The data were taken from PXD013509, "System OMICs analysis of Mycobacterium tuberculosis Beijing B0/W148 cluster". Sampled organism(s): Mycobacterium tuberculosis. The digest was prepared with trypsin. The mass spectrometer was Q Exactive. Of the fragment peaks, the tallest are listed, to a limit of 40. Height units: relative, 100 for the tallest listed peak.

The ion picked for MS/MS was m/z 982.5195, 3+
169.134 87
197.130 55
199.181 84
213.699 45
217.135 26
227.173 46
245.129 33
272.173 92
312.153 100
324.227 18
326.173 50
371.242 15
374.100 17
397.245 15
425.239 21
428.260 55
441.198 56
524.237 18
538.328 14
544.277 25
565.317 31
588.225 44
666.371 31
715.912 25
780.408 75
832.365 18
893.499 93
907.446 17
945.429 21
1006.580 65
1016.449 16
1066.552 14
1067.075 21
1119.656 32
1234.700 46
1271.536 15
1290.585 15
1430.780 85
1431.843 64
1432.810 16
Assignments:
mz,ion
169.134,internal PV-CO
197.130,internal PV
199.181,a2
217.135,internal PF-CO
227.173,b2
245.129,internal PF
272.173,y2
312.153,internal PVD
324.227,b3
326.173,internal PVE
371.242,y3
425.239,internal PVDI
428.260,y4
441.198,internal PVED
544.277,internal PFLAD
565.317,y5
666.371,y6
715.912,y13 2+
780.408,y7
893.499,y8
1006.580,y9
1119.656,y10
1234.700,y11
Best hit: ILPVEDM[Oxidation]PFLADGTPVDIILNTHGVPR
Chance of being right: 99%
Calculated mass: 2944.5368 Da
Error: -0.1 ppm
Matched intensity: 72%
Protein: DNA-directed RNA polymerase subunit beta (rpoB, P9WGY9)
Protein's organism: Mycobacterium tuberculosis
Neutral mass: 2944.537 Da